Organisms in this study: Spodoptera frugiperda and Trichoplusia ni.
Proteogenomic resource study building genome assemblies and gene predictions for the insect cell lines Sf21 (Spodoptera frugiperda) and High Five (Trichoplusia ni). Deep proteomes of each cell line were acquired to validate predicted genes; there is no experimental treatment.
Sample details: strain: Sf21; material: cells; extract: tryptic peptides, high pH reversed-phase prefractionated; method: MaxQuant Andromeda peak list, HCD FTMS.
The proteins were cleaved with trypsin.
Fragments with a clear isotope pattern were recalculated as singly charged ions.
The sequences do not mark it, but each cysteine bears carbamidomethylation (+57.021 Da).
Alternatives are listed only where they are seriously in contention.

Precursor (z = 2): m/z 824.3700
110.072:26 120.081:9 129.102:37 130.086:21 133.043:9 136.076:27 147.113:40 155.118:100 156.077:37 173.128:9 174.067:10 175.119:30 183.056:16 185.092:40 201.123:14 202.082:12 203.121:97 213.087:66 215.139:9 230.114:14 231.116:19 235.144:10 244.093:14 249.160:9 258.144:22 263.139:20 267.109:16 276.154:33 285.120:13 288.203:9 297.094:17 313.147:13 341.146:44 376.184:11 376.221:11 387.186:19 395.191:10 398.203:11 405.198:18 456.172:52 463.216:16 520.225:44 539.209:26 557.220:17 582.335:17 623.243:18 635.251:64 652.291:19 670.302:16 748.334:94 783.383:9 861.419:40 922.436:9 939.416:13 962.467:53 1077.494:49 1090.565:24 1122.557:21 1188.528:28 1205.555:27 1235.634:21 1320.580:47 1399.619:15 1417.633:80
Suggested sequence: VMPDQDTIIDDEEK (0.90)
Mods: none; Molecular formula: C68H110N16O29S; Theoretical neutral mass: 1646.7345 Da; Matched intensity: 63%; Backbone bonds with an ion: 12 of 13; Observed mass: 1646.725 Da; Order taken from the database: V1-M2
Labelled peaks: 147.113 [y1] | 276.154 [y2] | 405.198 [y3] | 520.225 [y4] | 635.251 [y5] | 748.334 [y6] | 861.419 [y7] | 962.467 [y8] | 1077.494 [y9] | 1205.555 [y10] | 1320.580 [y11] | 1417.633 [y12] | 231.116 [b2] | 129.102 [y1-H2O] | 130.086 [y1-NH3] | 258.144 [y2-H2O] | 387.186 [y3-H2O] | 1188.528 [y10-NH3] | 1399.619 [y12-H2O] | 203.121 [a2] | 185.092 [internal PD-CO] | 213.087 [internal PD] | 215.139 [internal TI] | 244.093 [internal DQ] | 341.146 [internal PDQ] | 456.172 [internal PDQD] | 557.220 [internal PDQDT] | 670.302 [internal PDQDTI]